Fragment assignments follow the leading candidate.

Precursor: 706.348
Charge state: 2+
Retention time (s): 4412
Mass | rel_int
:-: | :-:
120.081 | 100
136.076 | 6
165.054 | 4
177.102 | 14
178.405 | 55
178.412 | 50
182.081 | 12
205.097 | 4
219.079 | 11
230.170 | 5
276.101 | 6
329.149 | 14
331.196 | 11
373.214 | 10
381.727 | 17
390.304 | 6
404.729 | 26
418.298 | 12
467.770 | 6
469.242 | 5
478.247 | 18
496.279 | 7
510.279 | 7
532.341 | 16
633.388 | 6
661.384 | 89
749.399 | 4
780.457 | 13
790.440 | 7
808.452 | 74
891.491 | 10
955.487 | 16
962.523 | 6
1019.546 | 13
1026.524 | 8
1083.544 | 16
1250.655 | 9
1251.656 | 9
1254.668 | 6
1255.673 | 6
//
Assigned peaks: 182.08 -> y1; 329.15 -> y2; 418.30 -> b1; 532.34 -> b2; 661.38 -> b3; 808.45 -> b4; 955.49 -> b5; 1026.52 -> b6; 1083.54 -> b7; 790.44 -> b4-H2O; 891.49 -> b5-CH4SO; 962.52 -> b6-CH4SO; 1019.55 -> b7-CH4SO; 390.30 -> a1; 633.39 -> a3; 780.46 -> a4; 177.10 -> internal GF-CO; 205.10 -> internal GF; 219.08 -> internal M(+15.99)A; 276.10 -> internal M(+15.99)AG; 120.08 -> imm F; 136.08 -> imm Y
Leading candidate: (+304.21)-LNEFM(+15.99)AGFY [0.99]
Modified residues: a TMTpro tag on the N-terminus and oxidation on M5 | Elemental formula: C60[13C]7H95N11[15N]2O18S | Monoisotopic mass: 1410.6814 Da | Bonds covered: 8 of 8

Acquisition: Species of origin: Homo sapiens. Sample details: strain: HCT116; material: cell lysate; extract: soluble fraction after 48-58 °C heat gradient; multiplexed treatments: water control, O-acetyl-ADP-ribose, ADP-ribose, nicotinamide, NAD, AMP (1 mM each). The proteins had been digested by trypsin. Mass spectrometer: Orbitrap Fusion Lumos. Fragmentation method: HCD.